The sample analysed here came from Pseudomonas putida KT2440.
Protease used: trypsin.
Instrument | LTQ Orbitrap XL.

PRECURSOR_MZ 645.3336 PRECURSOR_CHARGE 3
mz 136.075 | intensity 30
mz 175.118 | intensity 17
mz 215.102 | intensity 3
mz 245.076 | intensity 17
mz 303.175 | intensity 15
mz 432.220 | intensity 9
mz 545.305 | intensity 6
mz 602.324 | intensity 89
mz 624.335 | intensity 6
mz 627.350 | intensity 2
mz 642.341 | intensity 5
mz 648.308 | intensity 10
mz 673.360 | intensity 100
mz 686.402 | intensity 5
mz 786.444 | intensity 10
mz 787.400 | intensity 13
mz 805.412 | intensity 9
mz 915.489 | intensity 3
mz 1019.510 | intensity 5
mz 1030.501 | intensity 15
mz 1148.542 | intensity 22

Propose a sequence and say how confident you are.
EAKELAYVDEIAGLEQR (0.99)

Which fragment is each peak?
175.12: y1 +R
303.18: y2 +Q
432.22: y3 +E
545.31: y4 +L
602.32: y5 +G
673.36: y6 +A
786.44: y7 +I
915.49: y8 +E
1030.50: y9 +D
642.34: b6
805.41: b7 +Y
1019.51: b9 +VD
1148.54: b10 +E
624.34: b6-H2O
787.40: b7-H2O
215.10: int(VD)
245.08: int(DE)
136.08: imm. Y

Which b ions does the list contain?
b6, b7, b9 and b10.

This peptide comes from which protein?
ferredoxin--NADP(+) reductase (fpr-II, Q88E22), residues 151 to 167.